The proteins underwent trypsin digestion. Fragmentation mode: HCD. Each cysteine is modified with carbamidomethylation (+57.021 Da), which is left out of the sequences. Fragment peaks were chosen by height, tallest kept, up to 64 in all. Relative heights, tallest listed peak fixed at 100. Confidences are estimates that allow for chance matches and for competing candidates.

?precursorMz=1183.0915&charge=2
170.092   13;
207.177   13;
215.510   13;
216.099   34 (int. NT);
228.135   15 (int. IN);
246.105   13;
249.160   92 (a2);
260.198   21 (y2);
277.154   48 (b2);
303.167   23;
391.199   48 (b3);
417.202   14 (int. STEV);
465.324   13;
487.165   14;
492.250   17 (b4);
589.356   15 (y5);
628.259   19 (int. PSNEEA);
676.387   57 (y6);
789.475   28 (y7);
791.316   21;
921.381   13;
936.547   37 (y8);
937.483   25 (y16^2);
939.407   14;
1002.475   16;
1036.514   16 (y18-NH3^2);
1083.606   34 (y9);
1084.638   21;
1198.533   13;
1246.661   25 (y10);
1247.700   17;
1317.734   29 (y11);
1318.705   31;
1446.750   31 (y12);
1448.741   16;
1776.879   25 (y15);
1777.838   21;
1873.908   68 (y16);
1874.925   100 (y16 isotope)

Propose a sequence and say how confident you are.
YINTPSNEEAYFFISTEVIK
Assignment confidence: 0.99

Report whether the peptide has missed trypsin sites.
It has none.